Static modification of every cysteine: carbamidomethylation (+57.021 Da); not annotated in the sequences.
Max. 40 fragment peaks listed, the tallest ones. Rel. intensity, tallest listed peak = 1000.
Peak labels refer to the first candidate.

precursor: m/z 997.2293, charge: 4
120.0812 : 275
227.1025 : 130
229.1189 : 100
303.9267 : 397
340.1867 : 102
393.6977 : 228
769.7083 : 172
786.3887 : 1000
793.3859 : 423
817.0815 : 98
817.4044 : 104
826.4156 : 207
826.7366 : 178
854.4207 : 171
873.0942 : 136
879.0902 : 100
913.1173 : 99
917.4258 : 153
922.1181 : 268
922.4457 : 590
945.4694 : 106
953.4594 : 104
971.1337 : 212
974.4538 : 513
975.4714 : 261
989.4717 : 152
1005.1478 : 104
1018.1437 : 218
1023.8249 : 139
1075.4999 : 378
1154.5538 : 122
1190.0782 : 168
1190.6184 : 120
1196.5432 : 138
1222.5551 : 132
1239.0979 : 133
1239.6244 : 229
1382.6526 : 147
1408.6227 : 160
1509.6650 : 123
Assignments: 786.39 [y6] | 922.45 [b25+++ 13C] | 974.45 [y8] | 793.39 [b21+++] | 1075.50 [y9] | 120.08 [immonium F] | 922.12 [b25+++] | 393.70 [y6++] | 971.13 [b26+++] | 826.42 [b22+++] | 769.71 [b20+++] | 1408.62 [y12] | 917.43 [y7] | 1382.65 [b25++] | 1023.82 [b28+++] | 1239.10 [b22++] | 1222.56 [y10] | 227.10 [int PE] | 1509.67 [y13] | 340.19 [int PEI] | 879.09 [b24+++]
Matches:
1. ERPEISLPSDFEHTIHVGFDAVTGEFTGMPEQWAR	high, 90%
Formula: C178H261N47O56S | Matched intensity: 65% | From protein: Serine/threonine-protein kinase PAK 1 (Pak1, O88643) | Protein positions: 71-105 | Neutral mass: 3984.888 Da | Order not shown by the fragments: E1-D20, P30-R35

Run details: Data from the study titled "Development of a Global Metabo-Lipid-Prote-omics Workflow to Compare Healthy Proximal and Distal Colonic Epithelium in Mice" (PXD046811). The biological source of the sample is Mus musculus. Recorded for this sample: genotype: wild type; health: healthy. Protease: trypsin. The mass spectrometer used was Q Exactive HF-X, with HCD as the fragmentation method.